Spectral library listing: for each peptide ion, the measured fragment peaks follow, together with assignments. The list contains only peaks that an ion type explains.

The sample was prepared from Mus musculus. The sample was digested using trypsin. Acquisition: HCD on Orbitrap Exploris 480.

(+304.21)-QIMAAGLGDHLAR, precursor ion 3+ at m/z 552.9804
101.0718(62) "imm. Q"
104.0537(381) "imm. M"
110.0721(558) "imm. H"
112.0877(37) "imm. R-17"
143.0822(36) "internal-AA"
158.0932(77) "y1-17"
175.1198(306) "y1"
200.1040(45) "internal-AAG"
223.1560(48) "internal-HL-28"
246.1570(113) "y2"
248.6541(62) "y4^2+"
251.1513(97) "internal-HL"
253.0940(39) "internal-DH"
305.2151(152) "tag ion"
310.1155(92) "internal-GDH"
334.6785(85) "y6^2+"
359.2418(119) "y3"
405.2791(122) "a1"
419.7312(61) "y8^2+"
423.2004(48) "internal-LGDH"
433.2745(952) "b1"
479.2746(52) "y4-17"
496.3012(694) "y4"
518.3647(123) "a2"
546.3599(999) "b2"
611.3288(39) "y5"
649.4061(39) "a3"
668.3510(346) "y6"
677.4016(400) "b3"
748.4404(170) "b4"
781.4335(71) "y7"
819.4760(41) "b5"
821.4312(42) "y8-17"
838.4572(313) "y8"
876.4993(84) "b6"
909.4944(201) "y9"
980.5323(203) "y10"
1111.5699(51) "y11"
How sure: firm

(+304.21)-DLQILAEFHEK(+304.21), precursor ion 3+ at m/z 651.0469
101.0718(111) "imm. Q"
102.0558(128) "imm. E"
110.0721(999) "imm. H"
120.0815(154) "imm. F"
239.1147(68) "internal-HE-28"
242.1508(46) "internal-LQ"
249.0991(121) "internal-HE-18"
267.1097(124) "internal-HE"
285.1353(80) "internal-FH"
305.2150(140) "tag ion"
359.2158(137) "y3^2+"
414.1787(64) "internal-EFH"
420.2429(185) "b1"
432.7507(49) "y4^2+"
451.3216(392) "y1"
533.3283(171) "b2"
562.3552(65) "y2-18"
580.3652(376) "y2"
633.3926(70) "a3"
661.3874(753) "b3"
717.4253(224) "y3"
774.4720(508) "b4"
864.4950(101) "y4"
887.5569(172) "b5"
958.5948(123) "b6"
1064.5739(81) "y6"
1087.6381(156) "b7"
1177.6592(54) "y7"
How sure: firm

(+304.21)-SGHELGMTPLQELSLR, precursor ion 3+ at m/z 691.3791
101.0717(89) "imm. Q"
102.0557(101) "imm. E"
110.0720(999) "imm. H"
112.0876(58) "imm. R-17"
158.0930(81) "y1-17"
175.1196(458) "y1"
293.6679(442) "b3^2+"
305.2149(294) "tag ion"
358.1895(547) "b4^2+"
392.2469(150) "b1"
414.7319(100) "b5^2+"
443.2430(358) "b6^2+"
449.2694(310) "b2"
488.3211(98) "y4"
558.3349(77) "a3"
586.3293(183) "b3"
617.3644(51) "y5"
715.3736(93) "b4"
745.4222(96) "y6"
858.5098(85) "y7"
955.5617(485) "y8"
1056.6069(104) "y9"
1187.6476(60) "y10"
1244.6720(166) "y11"
1357.7551(65) "y12"
How sure: firm